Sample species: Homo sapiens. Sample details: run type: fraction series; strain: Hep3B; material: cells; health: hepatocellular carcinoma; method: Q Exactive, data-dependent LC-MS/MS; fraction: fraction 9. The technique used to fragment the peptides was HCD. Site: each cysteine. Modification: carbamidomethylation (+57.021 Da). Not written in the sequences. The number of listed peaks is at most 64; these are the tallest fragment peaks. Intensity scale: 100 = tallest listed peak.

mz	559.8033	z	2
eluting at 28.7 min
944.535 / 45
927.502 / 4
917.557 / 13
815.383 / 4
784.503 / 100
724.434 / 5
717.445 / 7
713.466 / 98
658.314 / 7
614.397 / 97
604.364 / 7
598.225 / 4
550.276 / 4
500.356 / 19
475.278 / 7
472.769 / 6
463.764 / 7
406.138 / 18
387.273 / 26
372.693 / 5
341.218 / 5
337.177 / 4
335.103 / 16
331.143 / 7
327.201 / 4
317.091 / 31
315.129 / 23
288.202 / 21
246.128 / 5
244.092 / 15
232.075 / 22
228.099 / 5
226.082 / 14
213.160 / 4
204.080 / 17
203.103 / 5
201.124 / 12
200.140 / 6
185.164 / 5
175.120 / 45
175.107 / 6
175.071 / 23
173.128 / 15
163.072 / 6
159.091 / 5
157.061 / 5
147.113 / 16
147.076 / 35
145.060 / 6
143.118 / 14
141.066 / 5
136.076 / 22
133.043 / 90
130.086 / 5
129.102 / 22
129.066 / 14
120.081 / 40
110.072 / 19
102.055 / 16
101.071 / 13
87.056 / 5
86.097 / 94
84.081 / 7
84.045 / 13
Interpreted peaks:
| m/z | ion |
|---|---|
| 175.120 | y1 +R |
| 288.202 | y2 +L |
| 387.273 | y3 +V |
| 500.356 | y4 +L |
| 614.397 | y5 +N |
| 713.466 | y6 +V |
| 784.503 | y7 +A |
| 944.535 | y8 +C |
| 472.769 | y8++ |
| 175.071 | b2 +SS |
| 335.103 | b3 +C |
| 406.138 | b4 +A |
| 927.502 | y8-NH3 |
| 157.061 | b2-H2O |
| 317.091 | b3-H2O |
| 147.076 | a2 |
| 185.164 | internal-LV-CO |
| 204.080 | internal-CA-CO |
| 213.160 | internal-LV |
| 232.075 | internal-CA |
| 327.201 | internal-VNL |
| 331.143 | internal-CAV |
| 86.097 | imm(L/I) |
| 87.056 | imm(N) |
| 133.043 | imm(C(cam)) |
Possible peptides:
1. SSCAVNLVLR, probability 99%
Chemical formula: C46H83N15O15S; Theoretical neutral mass: 1117.5914 Da; Precursor mass error: +0.6 ppm; Intensity explained: 67%; Cleavages seen: 8 of 9; Organism: Homo sapiens; Neutral mass: 1117.592 Da